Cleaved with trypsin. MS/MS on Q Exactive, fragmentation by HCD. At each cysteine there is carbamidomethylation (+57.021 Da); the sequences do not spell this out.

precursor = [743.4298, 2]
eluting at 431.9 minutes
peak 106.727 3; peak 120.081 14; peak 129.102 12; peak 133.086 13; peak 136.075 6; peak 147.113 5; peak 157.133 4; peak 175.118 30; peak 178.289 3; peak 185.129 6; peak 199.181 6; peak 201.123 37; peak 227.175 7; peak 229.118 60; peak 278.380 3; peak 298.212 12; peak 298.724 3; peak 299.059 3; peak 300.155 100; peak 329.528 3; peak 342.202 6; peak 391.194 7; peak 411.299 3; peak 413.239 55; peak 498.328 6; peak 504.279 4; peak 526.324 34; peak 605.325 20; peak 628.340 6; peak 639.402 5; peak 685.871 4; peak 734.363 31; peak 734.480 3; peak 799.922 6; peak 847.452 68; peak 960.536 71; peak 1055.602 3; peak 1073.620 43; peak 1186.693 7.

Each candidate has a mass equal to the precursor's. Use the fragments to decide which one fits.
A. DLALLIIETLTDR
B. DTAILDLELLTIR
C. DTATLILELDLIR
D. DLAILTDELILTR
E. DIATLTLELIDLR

Chosen: A (DLALLIIETLTDR). Matched b and y ion counts: 14 for A, 1 for B, 1 for C, 8 for D and 4 for E.

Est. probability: 0.99
Fragment matches: 175.118 y1, 391.194 y3, 504.279 y4, 605.325 y5, 734.363 y6, 847.452 y7, 960.536 y8, 1073.620 y9, 1186.693 y10, 229.118 b2, 300.155 b3, 413.239 b4, 526.324 b5, 639.402 b6, 1055.602 y9-18, 734.480 b7-18, 201.123 a2, 498.328 a5, 157.133 LA-28 internal, 185.129 LA internal, 199.181 LL-28 internal, 227.175 LL internal, 298.212 LAL internal, 411.299 LALL internal